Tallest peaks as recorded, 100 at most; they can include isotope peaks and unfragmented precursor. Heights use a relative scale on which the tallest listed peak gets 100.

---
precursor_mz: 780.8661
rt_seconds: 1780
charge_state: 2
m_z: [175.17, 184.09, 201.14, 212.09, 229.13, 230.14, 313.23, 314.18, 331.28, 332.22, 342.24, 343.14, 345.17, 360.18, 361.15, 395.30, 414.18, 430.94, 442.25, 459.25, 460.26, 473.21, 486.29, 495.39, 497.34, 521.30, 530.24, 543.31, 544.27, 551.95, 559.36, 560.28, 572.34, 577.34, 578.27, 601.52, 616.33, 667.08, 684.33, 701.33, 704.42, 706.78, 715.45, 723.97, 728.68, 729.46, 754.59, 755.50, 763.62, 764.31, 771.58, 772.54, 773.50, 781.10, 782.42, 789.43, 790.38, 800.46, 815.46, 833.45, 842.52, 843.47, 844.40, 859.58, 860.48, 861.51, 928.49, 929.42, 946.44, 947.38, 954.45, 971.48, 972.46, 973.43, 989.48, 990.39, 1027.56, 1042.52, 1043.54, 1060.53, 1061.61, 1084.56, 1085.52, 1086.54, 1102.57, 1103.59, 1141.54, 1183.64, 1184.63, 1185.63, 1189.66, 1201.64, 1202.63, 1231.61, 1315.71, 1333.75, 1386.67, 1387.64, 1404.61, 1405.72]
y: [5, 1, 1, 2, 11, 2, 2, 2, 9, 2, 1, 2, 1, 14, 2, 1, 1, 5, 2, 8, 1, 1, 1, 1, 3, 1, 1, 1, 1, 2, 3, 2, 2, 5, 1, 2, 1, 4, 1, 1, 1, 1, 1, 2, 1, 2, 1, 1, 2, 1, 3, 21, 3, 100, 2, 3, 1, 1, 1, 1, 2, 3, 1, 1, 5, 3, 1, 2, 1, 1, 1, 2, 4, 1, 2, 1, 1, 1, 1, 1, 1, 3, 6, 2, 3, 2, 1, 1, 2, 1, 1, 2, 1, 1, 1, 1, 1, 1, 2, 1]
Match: NNMVIEAPDMDRR
Estimated probability: 99%
Lower-ranked matches: none close
Mods: none | Elemental formula: C62H105N21O22S2 | Monoisotopic mass: 1559.7184 Da | Explained intensity: 44% | Measured neutral mass: 1559.718 Da
Ions assigned:
- 175.17: y1
- 201.14: a2
- 212.09: b2-NH3
- 229.13: b2
- 313.23: y2-H2O
- 331.28: y2
- 342.24: b3-H2O
- 343.14: b3-NH3
- 360.18: b3
- 361.15: b3 13C
- 395.30: y6++
- 430.94: y7++
- 442.25: b4-NH3
- 459.25: b4
- 460.26: b4 13C
- 495.39: y8++
- 551.95: y9++
- 559.36: y4-H2O
- 572.34: b5
- 577.34: y4
- 578.27: y4 13C
- 601.52: y10++
- 667.08: y11++
- 684.33: b6-NH3
- 701.33: b6
- 723.97: y12++
- 789.43: y6
- 790.38: y6 13C
- 842.52: y7-H2O
- 843.47: y7-NH3
- 844.40: y7-NH3 13C
- 860.48: y7
- 861.51: y7 13C
- 971.48: y8-H2O
- 972.46: y8-NH3
- 973.43: y8-NH3 13C
- 989.48: y8
- 990.39: y8 13C
- 1084.56: y9-H2O
- 1085.52: y9-NH3
- 1086.54: y9-NH3 13C
- 1102.57: y9
- 1103.59: y9 13C
- 1183.64: y10-H2O
- 1184.63: y10-NH3
- 1185.63: y10-NH3 13C
- 1201.64: y10
- 1202.63: y10 13C
- 1315.71: y11-NH3
- 1386.67: b12
- 1387.64: b12 13C

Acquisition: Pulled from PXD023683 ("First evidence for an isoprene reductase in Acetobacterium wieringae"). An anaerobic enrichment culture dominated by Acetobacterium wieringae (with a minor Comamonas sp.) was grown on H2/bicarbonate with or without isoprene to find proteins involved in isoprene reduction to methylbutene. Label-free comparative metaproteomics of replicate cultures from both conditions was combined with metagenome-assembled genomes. Sample conditions: organism: enrichment culture (Acetobacterium wieringae and Comamonas sp.); material: cells; medium: H2/bicarbonate minimal medium; treatment: no isoprene; time: 10 days. Proteolytic enzyme: trypsin. Note that the data were acquired on Orbitrap Fusion Lumos with HCD fragmentation. Fragment tolerance: 0.5 m/z.